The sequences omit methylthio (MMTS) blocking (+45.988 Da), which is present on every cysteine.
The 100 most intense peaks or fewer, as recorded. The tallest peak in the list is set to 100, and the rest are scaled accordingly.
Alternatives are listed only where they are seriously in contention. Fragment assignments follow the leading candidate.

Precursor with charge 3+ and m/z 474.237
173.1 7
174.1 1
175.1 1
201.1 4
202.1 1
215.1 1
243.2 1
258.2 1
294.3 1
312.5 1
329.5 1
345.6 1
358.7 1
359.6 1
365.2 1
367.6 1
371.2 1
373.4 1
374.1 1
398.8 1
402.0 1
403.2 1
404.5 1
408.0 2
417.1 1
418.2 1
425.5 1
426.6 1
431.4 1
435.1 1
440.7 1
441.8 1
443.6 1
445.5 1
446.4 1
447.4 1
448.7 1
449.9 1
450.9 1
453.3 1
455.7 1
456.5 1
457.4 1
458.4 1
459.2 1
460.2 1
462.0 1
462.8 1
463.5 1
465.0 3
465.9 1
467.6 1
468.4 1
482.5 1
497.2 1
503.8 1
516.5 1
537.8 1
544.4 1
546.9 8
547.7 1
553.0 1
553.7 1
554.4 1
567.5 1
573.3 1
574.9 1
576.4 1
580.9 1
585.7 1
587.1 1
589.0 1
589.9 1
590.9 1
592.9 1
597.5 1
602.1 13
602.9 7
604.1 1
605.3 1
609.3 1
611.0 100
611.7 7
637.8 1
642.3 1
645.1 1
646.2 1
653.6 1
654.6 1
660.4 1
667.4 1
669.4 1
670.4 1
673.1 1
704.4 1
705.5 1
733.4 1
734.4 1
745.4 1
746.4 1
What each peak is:
546.9 y9++
611.0 y10++
173.1 a2
602.1 b10++ or y10-H2O++
Putative IDs:
#1 SIQEMVEEEKAK (confidence 90%)
Modifications: none; Chemical formula: C59H101N15O23S; Calculated monoisotopic mass: 1419.6915 Da; Taxon: Bemisia tabaci; Neutral mass: 1419.689 Da; Residues whose order the peaks leave open: S1-I2, E4-K12

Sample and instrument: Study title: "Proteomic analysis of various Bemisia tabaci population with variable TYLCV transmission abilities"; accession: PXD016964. This sample is of Bemisia tabaci origin. Recorded for this sample: material: whole adult insects; medium: cotton seedlings. Digestion was done with trypsin. MS instrument: LTQ Orbitrap Velos. The fragment scans are low resolution (about ±0.5 m/z).